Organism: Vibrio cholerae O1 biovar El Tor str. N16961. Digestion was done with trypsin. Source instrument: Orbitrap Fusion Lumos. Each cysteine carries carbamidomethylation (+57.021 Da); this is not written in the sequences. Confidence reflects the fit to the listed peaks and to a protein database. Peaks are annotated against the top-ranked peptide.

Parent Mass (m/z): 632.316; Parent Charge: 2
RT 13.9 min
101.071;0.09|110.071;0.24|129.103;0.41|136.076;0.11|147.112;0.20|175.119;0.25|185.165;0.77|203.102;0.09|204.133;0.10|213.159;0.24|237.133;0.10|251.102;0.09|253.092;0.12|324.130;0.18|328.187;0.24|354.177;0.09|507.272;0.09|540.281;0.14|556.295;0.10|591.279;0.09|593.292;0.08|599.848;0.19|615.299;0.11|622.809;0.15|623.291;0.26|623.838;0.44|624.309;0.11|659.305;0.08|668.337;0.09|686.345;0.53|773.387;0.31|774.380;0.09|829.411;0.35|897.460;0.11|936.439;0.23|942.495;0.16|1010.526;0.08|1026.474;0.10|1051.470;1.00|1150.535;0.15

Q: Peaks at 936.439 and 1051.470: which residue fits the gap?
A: Taking the difference yields 115.031, in agreement with aspartate (D), residue mass 115.027.

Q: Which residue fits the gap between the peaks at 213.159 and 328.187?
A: Measured gap 115.028 versus residue mass 115.027: a match to aspartate (D).

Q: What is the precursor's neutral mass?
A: A neutral mass of 1262.617 Da follows from (m/z − 1.00728) × 2.

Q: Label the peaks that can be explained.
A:
147.112 y1 +K
204.133 y2 +G
686.345 y6
773.387 y7 +S
936.439 y8 +Y
1051.470 y9 +D
1150.535 y10 +V
213.159 b2 +IV
328.187 b3 +D
129.103 y1-H2O
668.337 y6-H2O
185.165 a2
251.102 internal YS
354.177 internal PQQ
101.071 Imm-Q
136.076 Imm-Y

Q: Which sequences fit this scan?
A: IVDYSPQQEGK
Match confidence: very high, 99%

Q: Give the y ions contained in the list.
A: y1, y2, y6, y7, y8, y9 and y10.

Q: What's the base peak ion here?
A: m/z 1051.470 is due to y9, that is, the last 9 residues (DYSPQQEGK), charge 1+.